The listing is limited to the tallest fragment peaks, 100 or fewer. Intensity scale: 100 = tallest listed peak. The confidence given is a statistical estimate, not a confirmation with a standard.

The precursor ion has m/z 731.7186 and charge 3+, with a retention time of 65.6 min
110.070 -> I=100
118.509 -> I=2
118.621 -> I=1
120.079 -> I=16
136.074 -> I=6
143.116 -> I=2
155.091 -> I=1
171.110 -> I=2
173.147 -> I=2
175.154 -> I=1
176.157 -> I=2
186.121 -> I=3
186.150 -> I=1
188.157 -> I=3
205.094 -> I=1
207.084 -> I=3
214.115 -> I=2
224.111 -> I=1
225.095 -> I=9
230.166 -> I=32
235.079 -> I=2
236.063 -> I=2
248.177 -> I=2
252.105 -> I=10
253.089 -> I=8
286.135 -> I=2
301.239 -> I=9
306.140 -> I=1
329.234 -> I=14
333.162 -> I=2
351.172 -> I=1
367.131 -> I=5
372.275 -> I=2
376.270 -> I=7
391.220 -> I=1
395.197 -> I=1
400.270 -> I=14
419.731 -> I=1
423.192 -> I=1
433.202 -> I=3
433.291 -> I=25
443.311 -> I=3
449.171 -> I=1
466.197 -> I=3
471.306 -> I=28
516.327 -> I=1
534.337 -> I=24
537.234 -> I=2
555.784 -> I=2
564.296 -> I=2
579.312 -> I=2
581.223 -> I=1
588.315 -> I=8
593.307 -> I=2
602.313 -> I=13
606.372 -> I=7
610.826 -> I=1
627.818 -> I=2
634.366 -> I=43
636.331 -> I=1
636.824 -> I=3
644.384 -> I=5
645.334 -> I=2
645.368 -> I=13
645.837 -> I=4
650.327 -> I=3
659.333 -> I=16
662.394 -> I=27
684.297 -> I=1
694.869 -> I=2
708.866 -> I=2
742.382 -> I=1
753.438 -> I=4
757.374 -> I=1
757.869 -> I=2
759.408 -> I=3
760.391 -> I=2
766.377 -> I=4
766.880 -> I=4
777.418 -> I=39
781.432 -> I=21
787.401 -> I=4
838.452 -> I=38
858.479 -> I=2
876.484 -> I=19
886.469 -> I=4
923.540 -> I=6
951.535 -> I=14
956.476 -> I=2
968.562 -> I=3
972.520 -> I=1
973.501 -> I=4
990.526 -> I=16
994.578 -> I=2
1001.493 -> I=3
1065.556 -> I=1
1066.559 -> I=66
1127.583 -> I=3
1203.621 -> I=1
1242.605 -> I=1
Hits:
#1 (tmt)-VAAYFGLDHNVDQTGK(tmt) - 99%
Modified residues: a TMT 6/10/11-plex tag on the N-terminus and a TMT 6/10/11-plex tag on K16; Chemical formula: C93[13C]8H155N23[15N]2O29; Explained intensity: 90%; Bond coverage: 15 of 15; From protein: cAMP-regulated phosphoprotein 21 (Arpp21, Q9DCB4); Protein positions: 201-216; Precursor neutral mass: 2192.134 Da; Order not fixed by the main ion series: none
Peak annotations: 376.270 -> y1 | 433.291 -> y2 | 534.337 -> y3 | 662.394 -> y4 | 777.418 -> y5 | 876.484 -> y6 | 990.526 -> y7 | 1127.583 -> y8 | 564.296 -> y8 2+ | 1242.605 -> y9 | 329.234 -> b1 | 400.270 -> b2 | 471.306 -> b3 | 634.366 -> b4 | 781.432 -> b5 | 838.452 -> b6 | 951.535 -> b7 | 1066.559 -> b8 | 1203.621 -> b9 | 602.313 -> b9 2+ | 659.333 -> b10 2+ | 708.866 -> b11 2+ | 766.377 -> b12 2+ | 516.327 -> y3-H2O | 644.384 -> y4-H2O | 645.368 -> y4-NH3 | 759.408 -> y5-H2O | 760.391 -> y5-NH3 | 858.479 -> y6-H2O | 972.520 -> y7-H2O | 973.501 -> y7-NH3 | 555.784 -> y8-NH3 2+ | 593.307 -> b9-H2O 2+ | 650.327 -> b10-H2O 2+ | 757.374 -> b12-H2O 2+ | 757.869 -> b12-NH3 2+ | 301.239 -> a1 | 372.275 -> a2 | 443.311 -> a3 | 606.372 -> a4 | 753.438 -> a5 | 923.540 -> a7 | 143.116 -> GL-CO internal | 171.110 -> GL internal | 186.121 -> NV-CO internal | 205.094 -> FG internal | 214.115 -> NV internal | 224.111 -> HN-CO internal | 225.095 -> DH-CO internal | 252.105 -> HN internal | 253.089 -> DH internal | 286.135 -> GLD internal | 306.140 -> AAY internal | 351.172 -> HNV internal | 367.131 -> DHN internal | 423.192 -> GLDH internal | 433.202 -> FGLD internal | 466.197 -> DHNV internal | 110.070 -> Imm-H | 120.079 -> Imm-F | 136.074 -> Imm-Y | 230.166 -> tag ion | 766.880 -> b12 2+ 13C

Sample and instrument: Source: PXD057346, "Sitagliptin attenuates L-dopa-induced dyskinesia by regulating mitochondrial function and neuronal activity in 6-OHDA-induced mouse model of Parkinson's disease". Biological source: Mus musculus. Sample conditions: run type: fraction series; material: striatum; mixed conditions: vehicle + L-dopa and sitagliptin + L-dopa; fraction: fraction 09. Digestion of the proteins employed trypsin. Instrument = Orbitrap Exploris 240; fragmentation = HCD.